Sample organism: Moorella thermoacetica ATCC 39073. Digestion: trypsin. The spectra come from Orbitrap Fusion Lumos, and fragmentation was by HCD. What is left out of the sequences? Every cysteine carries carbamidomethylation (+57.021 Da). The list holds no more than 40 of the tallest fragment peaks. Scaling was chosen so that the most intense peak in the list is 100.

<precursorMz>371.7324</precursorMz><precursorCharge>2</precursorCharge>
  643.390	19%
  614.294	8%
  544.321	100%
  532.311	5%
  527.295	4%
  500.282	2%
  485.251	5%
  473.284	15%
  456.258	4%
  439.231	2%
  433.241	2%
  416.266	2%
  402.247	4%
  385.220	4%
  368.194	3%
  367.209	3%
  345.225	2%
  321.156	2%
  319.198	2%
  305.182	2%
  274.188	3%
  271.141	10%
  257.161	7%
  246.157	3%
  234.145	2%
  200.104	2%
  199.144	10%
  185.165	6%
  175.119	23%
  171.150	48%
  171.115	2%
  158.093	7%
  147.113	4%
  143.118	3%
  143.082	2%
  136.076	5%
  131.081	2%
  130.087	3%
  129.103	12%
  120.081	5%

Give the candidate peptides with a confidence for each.
1. VVAAQVR (99%)

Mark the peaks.
175.119 -> y1 +R, 274.188 -> y2 +V, 402.247 -> y3 +Q, 473.284 -> y4 +A, 544.321 -> y5 +A, 643.390 -> y6 +V, 199.144 -> b2 +VV, 158.093 -> y1-NH3, 257.161 -> y2-NH3, 385.220 -> y3-NH3, 456.258 -> y4-NH3, 527.295 -> y5-NH3, 171.150 -> a2, 143.082 -> internal AA, 143.118 -> internal VA-CO, 171.115 -> internal VA, 200.104 -> internal AQ, 271.141 -> internal AAQ